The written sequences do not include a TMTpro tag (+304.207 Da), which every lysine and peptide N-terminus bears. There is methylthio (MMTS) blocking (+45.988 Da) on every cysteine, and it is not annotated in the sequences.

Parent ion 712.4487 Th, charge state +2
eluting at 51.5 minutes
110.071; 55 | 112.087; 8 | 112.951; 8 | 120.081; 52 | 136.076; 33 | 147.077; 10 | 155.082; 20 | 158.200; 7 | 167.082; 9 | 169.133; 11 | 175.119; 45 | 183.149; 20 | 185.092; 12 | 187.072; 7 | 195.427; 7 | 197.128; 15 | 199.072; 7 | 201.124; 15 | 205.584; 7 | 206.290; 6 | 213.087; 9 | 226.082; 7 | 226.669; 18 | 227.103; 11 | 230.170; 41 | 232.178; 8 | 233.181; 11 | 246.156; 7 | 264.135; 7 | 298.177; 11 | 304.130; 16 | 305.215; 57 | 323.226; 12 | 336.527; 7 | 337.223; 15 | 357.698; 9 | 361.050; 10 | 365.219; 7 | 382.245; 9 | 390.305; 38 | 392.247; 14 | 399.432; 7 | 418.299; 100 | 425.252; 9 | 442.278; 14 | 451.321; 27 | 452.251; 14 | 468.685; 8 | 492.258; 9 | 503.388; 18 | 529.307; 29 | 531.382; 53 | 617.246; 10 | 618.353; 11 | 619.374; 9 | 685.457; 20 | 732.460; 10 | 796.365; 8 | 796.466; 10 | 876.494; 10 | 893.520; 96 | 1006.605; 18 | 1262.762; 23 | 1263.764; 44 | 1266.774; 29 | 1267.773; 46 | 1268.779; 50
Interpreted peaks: {"y1 +R": 175.119, "y2 +A": 246.156, "y4 +PV": 442.278, "y5 +S": 529.307, "y8 +GPL": 796.466, "y9 +P": 893.520, "y10 +I": 1006.605, "b1 +L": 418.299, "b2 +I": 531.382, "b4 +PG": 685.457, "y4-NH3": 425.252, "y9-NH3": 876.494, "a1": 390.305, "a2": 503.388, "internal PLS": 298.177, "internal IPGP": 365.219, "internal PGPLS": 452.251, "imm(R-NH3)": 112.087, "intact tag": 305.215}
Match: LIPGPLSPVAR, 0.99
Modifications: only the fixed ones
Share of listed intensity explained: 42%
Cleavages seen: 8 of 10
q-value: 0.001
Protein match: Protein PRRC2A (PRRC2A, P48634)
Residues whose order the peaks leave open: P5-L6, P8-V9

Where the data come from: The sample under study is from Homo sapiens. Proteins were proteolysed with trypsin. Acquisition details: instrument Orbitrap Exploris 480, fragmentation HCD.